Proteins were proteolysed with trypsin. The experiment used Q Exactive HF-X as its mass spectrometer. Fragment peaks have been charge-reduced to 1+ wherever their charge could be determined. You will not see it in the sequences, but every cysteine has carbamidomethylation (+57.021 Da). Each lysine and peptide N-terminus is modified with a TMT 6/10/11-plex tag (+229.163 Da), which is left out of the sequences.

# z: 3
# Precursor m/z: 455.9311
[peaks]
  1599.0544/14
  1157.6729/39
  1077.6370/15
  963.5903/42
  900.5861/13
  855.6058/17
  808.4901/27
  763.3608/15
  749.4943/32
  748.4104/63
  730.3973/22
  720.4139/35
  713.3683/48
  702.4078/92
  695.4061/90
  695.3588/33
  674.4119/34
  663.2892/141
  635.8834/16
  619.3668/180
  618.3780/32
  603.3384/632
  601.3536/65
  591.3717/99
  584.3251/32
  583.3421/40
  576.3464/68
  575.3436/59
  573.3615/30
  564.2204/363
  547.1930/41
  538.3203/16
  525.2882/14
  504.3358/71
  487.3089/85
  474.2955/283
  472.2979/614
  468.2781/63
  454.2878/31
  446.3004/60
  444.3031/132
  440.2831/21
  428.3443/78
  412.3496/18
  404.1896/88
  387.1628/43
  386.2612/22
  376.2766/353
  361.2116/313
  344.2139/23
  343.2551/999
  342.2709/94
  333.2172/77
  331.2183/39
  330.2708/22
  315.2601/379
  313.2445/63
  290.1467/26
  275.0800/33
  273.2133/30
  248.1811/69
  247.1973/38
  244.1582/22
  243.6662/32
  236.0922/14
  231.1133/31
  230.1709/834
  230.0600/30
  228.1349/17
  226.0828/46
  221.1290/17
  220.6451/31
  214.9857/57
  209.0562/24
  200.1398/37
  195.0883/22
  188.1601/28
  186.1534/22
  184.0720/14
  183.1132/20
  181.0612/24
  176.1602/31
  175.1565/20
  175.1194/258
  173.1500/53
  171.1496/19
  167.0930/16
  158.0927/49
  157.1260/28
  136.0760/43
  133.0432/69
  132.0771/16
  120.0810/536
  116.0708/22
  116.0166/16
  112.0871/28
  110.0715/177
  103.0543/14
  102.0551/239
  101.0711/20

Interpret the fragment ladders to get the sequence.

Precursor record: m/z 455.9311 | charge 3+ | neutral mass 1364.771 Da.

y series from the C-terminal end, starting value H2O + H+ (19.018):
y1 376.2766: +357.2588 = K(+229.16)
y2 504.3358: +128.0592 = Q
y3 618.3780: +114.0422 = N
From the last y ion to the intact peptide (MH+): 747.40 = an open gap

The b ions, taken from the N-terminus, build up from a proton (1.007):
b1 343.2551: +342.2478 = L/I with the terminal +229.16
b2 472.2979: +129.0428 = E
b3 619.3668: +147.0689 = F
b4 748.4104: +129.0436 = E
Last b ion to MH+ minus water: 599.36 = an open gap

Answer: the peptide is LEFENQK, with calculated mass 1364.771 Da. Telling L from I takes more than these masses.

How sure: firm, 99%
Peak annotations: 376.2766 -> y1; 504.3358 -> y2; 618.3780 -> y3; 343.2551 -> b1; 472.2979 -> b2; 619.3668 -> b3; 748.4104 -> b4; 487.3089 -> y2-NH3; 244.1582 -> y2-NH3^2; 454.2878 -> b2-H2O; 601.3536 -> b3-H2O; 730.3973 -> b4-H2O; 315.2601 -> a1; 444.3031 -> a2; 591.3717 -> a3; 720.4139 -> a4; 101.0711 -> Q immonium; 102.0551 -> E immonium; 120.0810 -> F immonium; 230.1709 -> cleaved tag